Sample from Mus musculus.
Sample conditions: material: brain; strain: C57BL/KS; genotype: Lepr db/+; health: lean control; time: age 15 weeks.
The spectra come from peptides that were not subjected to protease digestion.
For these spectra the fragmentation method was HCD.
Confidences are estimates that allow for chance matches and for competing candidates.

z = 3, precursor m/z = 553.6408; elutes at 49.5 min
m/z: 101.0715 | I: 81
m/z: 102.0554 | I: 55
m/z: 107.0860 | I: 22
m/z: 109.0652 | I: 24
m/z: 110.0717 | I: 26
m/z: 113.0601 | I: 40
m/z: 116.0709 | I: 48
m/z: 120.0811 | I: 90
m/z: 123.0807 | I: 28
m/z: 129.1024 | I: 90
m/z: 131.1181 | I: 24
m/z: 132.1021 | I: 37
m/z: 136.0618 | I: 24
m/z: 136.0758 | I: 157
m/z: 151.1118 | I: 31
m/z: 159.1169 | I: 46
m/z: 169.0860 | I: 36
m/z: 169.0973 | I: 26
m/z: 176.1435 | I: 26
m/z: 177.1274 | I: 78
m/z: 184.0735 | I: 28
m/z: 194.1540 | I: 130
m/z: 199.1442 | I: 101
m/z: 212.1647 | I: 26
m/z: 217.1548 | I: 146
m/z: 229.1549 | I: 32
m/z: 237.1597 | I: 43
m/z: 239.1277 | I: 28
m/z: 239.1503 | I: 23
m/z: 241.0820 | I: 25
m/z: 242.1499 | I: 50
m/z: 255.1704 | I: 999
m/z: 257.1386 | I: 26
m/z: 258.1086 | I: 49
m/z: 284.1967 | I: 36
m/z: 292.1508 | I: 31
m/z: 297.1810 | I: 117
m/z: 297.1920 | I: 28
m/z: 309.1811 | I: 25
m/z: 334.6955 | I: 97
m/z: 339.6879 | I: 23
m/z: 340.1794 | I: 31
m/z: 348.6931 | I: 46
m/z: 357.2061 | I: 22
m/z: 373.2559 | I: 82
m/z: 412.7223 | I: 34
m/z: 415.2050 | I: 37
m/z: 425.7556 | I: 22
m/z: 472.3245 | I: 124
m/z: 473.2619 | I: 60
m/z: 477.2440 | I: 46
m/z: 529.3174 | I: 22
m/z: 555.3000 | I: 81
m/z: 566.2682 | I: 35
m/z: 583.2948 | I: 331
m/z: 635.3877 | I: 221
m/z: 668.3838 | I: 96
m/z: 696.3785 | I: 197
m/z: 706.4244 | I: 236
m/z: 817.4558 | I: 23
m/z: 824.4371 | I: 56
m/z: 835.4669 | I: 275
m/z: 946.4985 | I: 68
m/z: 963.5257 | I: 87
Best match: SRNGPALQEAYVRVV, 99%
Modifications: none
Molecular formula: C72H119N23O22
Calculated monoisotopic mass: 1657.8900 Da
Precursor error: +6.4 ppm
Intensity explained: 54%
Backbone bonds with an ion: 9 of 14
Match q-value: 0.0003
Protein's organism: Mus musculus
Order taken from the database: S1-G4, P5-A6
What each peak is: imm Q = 101.0715, imm E = 102.0554, imm Y = 136.0758, PA internal = 169.0973, y(2)-18 = 199.1442, y(2) = 217.1548, LQ internal = 242.1499, QE internal = 258.1086, b(6)^2+ = 292.1508, b(7)-18^2+ = 339.6879, b(7)^2+ = 348.6931, y(3) = 373.2559, b(8)^2+ = 412.7223, b(4) = 415.2050, y(4) = 472.3245, y(8)-18^2+ = 473.2619, b(9)^2+ = 477.2440, a(6) = 555.3000, b(6)-17 = 566.2682, b(6) = 583.2948, y(5) = 635.3877, a(7) = 668.3838, b(7) = 696.3785, y(6) = 706.4244, y(7)-18 = 817.4558, b(8) = 824.4371, y(7) = 835.4669, y(8)-17 = 946.4985, y(8) = 963.5257